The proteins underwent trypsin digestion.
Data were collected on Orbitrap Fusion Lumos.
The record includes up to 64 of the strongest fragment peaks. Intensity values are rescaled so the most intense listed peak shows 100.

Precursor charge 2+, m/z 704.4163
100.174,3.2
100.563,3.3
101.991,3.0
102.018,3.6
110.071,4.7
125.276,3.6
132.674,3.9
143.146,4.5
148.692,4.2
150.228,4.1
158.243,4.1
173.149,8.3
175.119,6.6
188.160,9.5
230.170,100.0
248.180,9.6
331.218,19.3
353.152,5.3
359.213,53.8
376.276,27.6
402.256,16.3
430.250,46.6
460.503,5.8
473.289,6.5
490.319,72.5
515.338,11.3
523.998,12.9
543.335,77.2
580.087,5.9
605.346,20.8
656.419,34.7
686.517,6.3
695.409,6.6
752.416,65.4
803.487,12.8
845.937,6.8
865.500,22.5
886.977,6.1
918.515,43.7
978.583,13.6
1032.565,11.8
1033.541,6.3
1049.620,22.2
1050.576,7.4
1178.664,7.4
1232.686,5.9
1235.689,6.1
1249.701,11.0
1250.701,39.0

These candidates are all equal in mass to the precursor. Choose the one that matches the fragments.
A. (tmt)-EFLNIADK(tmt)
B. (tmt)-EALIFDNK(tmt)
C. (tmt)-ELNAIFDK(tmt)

Select B ((tmt)-EALIFDNK(tmt)). b and y ions that find a matching peak: 4 for A, 14 for B and 4 for C.

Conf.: almost certain
Peak annotations: tag ion 230.17 | a1 331.22 | b1 359.21 | y1 376.28 | a2 402.26 | b2 430.25 | y2-NH3 473.29 | y2 490.32 | a3 515.34 | b3 543.34 | y3 605.35 | b4 656.42 | precursor-H2O²⁺ 695.41 | y4 752.42 | b5 803.49 | y5 865.50 | b6 918.52 | y6 978.58 | b7 1032.57 | y7 1049.62